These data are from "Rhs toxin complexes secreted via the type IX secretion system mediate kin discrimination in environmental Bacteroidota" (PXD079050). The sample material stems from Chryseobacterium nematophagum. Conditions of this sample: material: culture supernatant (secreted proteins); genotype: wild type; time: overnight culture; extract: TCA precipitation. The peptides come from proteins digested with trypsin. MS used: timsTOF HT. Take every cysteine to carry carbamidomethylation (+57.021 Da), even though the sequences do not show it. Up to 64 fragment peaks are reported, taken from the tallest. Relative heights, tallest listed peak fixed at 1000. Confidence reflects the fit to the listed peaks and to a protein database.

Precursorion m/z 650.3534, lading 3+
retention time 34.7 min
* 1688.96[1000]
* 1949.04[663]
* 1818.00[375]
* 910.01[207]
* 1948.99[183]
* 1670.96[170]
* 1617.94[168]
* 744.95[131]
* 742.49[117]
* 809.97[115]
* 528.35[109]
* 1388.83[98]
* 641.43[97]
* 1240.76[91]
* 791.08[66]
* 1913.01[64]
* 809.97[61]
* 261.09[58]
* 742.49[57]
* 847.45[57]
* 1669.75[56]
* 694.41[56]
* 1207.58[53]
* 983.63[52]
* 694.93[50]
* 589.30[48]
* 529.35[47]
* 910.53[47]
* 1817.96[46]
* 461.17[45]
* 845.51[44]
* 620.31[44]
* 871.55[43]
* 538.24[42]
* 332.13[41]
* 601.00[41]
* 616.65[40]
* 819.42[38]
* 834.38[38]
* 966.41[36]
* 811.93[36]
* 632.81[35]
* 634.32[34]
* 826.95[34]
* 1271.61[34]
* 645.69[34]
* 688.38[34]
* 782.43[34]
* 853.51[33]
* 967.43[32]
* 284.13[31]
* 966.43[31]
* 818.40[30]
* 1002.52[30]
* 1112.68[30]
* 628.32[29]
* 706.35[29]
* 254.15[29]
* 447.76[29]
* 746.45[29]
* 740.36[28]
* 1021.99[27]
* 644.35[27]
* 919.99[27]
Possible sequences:
  MEAETFKEIQTLGPVKK (secure)
Error: +2.3 ppm | Intensity explained: 62% | Cleavages seen: 11 of 16 | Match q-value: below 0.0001 | Protein: Cell division protein FtsX (D1632_13390, A0A3M7L782) | Position in protein: 73-89 | Species: Chryseobacterium nematophagum | Measured neutral mass: 1948.038 Da | Order not shown by the fragments: I9-Q10, G13-K17
Peak labels: 254.15 is internal GPV, 261.09 is b2, 332.13 is b3, 461.17 is b4, 528.35 is y5, 641.43 is y6, 644.35 is p-H2O+++, 694.41 is y12++, 742.49 is y7, 744.95 is y13++, 853.51 is y8-NH3, 966.43 is b8, 967.43 is b8 isotope, 983.63 is y9, 1112.68 is y10, 1207.58 is b10, 1240.76 is y11, 1617.94 is y14, 1670.96 is y15-H2O, 1688.96 is y15, 1818.00 is y16, 1949.04 is p